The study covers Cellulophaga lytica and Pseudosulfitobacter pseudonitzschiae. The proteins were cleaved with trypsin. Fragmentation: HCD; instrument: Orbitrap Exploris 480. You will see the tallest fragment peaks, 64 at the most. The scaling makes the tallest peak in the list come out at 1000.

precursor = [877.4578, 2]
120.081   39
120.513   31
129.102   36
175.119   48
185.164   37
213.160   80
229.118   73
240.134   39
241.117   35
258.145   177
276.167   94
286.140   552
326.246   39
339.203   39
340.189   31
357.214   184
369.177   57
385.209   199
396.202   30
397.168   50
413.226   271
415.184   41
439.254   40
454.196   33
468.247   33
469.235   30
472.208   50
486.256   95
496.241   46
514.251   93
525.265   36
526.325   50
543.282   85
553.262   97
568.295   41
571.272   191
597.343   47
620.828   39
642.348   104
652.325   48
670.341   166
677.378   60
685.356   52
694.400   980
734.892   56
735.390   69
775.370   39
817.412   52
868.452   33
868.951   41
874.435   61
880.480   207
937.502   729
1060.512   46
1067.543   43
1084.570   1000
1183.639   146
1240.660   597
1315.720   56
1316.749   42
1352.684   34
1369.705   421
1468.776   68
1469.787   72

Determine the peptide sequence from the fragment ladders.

With m/z 877.4578 and charge 2+, the precursor has a neutral mass of 1752.901 Da.

The y ladder begins at 19.018 (water plus a proton) and is read from the C-terminus:
y1 175.119: +156.101 = R
y2 276.167: +101.048 = T
y3 413.226: +137.059 = H
y5 597.343: +184.117 = possibly A + L/I (order not shown)
y6 694.400: +97.057 = P
y7 880.480: +186.080 = W
y8 937.502: +57.022 = G
y9 1084.570: +147.068 = F
y10 1183.639: +99.069 = V
y11 1240.660: +57.021 = G
y12 1369.705: +129.045 = E
y13 1468.776: +99.071 = V
Last y -> MH+ (whole peptide): 285.13 = possibly E + R, or V + W (order not shown)

We read the b series from the N-terminus, starting from a proton (1.007):
b 286.140: +285.133 = possibly E + R, or V + W (order not shown)
b 385.209: +99.069 = V
b 514.251: +129.042 = E
b 571.272: +57.021 = G
b 670.341: +99.069 = V
b 817.412: +147.071 = F
b 874.435: +57.023 = G
b 1060.512: +186.077 = W

That gives (285.133 Da)VEGVFGWP(184.117 Da)HTR; these steps do not settle the rest.

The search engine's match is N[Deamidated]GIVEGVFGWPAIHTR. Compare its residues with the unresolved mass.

Gap 285.133 -> N[Deamidated]GI (285.132)
Gap 184.117 -> AI (184.121)
Its calculated mass is 1752.895 Da, and the precursor gives 1752.901.

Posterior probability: 99%
Assigned peaks:
- y9, 1084.570
- y6, 694.400
- y8, 937.502
- y11, 1240.660
- b3, 286.140
- y12, 1369.705
- y3, 413.226
- y7, 880.480
- b4, 385.209
- b6, 571.272
- a4, 357.214
- a3, 258.145
- b7, 670.341
- y10, 1183.639
- a7, 642.348
- b6-18, 553.262
- a5, 486.256
- y2, 276.167
- b5, 514.251
- a6, 543.282
- internal IV, 213.160
- internal VE, 229.118
- y13 iso1, 1469.787
- y13^2+ iso1, 735.390
- y13, 1468.776
- b9, 874.435
- y6-17, 677.378
- y13^2+, 734.892
- b8, 817.412
- y12^2+, 685.356
- y1, 175.119
- b7-18, 652.325
- y5, 597.343
- b5-18, 496.241
- b10, 1060.512
- y9-17, 1067.543
- precursor-17^2+, 868.951
- imm(F), 120.081
- y11^2+, 620.828
- internal IV-28, 185.164
- y12-17, 1352.684
- precursor-18^2+, 868.452
- y3-17, 396.202